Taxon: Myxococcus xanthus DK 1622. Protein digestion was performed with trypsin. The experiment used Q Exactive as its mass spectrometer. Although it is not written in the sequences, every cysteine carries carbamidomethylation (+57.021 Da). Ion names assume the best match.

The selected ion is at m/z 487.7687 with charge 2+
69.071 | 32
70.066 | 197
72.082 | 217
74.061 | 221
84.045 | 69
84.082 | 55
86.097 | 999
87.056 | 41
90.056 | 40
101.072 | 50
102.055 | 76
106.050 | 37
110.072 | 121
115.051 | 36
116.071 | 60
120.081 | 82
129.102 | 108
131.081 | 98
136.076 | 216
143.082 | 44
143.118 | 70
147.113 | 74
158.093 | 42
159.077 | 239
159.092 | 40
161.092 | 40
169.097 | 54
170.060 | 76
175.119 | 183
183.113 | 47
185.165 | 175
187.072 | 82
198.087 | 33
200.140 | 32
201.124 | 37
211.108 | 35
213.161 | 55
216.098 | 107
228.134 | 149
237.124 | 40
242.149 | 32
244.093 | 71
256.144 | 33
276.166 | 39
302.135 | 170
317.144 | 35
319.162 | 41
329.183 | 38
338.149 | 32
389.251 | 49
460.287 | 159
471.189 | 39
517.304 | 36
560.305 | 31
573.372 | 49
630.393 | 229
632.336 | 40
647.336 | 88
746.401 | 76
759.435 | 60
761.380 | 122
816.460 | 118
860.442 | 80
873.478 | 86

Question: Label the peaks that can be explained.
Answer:
- 74.06: a1
- 84.05: imm E-H2O
- 86.10: imm L/I
- 87.06: int GG-CO
- 102.06: imm E
- 115.05: int GG
- 131.08: a2
- 158.09: y1-NH3
- 159.08: b2
- 175.12: y1
- 187.07: int GE
- 198.09: b3-H2O
- 216.10: b3
- 242.15: int GLA
- 244.09: int GGE
- 276.17: y2
- 389.25: y3
- 460.29: y4
- 573.37: y5
- 630.39: y6
- 759.44: y7
- 816.46: y8
- 873.48: y9

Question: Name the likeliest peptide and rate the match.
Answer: TGGEGLALTR
Confidence: 99%
Another precursor seems to contribute: INVSLQGDK [z=2] - y1 147.11, b2 228.13, y3 319.16, y5 560.31, y6 647.34, y7 746.40, y8 860.44